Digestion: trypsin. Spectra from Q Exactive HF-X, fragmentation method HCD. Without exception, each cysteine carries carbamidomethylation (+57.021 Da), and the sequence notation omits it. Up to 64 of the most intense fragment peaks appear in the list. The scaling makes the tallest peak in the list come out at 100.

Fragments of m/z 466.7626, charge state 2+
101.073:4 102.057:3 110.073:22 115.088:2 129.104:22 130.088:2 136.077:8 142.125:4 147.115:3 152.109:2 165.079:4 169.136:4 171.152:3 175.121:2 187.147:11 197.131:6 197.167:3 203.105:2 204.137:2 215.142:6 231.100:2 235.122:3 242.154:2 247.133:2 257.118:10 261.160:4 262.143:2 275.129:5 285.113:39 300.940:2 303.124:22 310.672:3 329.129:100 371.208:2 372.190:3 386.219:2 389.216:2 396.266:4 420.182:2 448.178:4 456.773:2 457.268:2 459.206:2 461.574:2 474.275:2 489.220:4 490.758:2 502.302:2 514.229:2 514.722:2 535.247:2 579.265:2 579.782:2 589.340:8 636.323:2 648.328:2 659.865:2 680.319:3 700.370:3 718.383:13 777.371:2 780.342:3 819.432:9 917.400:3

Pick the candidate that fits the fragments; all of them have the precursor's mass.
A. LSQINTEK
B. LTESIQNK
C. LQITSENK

The answer is B, LTESIQNK. b and y ions matched in the spectrum: 2 for A, 8 for B and 4 for C.

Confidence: confident
Marked peaks:
m/z 101.073: immonium Q
m/z 102.057: immonium E
m/z 129.104: y1-H2O
m/z 130.088: y1-NH3
m/z 147.115: y1
m/z 187.147: a2
m/z 197.131: b2-H2O
m/z 215.142: b2
m/z 261.160: y2
m/z 371.208: y3-H2O
m/z 372.190: y3-NH3
m/z 389.216: y3
m/z 502.302: y4
m/z 589.340: y5
m/z 700.370: y6-H2O
m/z 718.383: y6
m/z 819.432: y7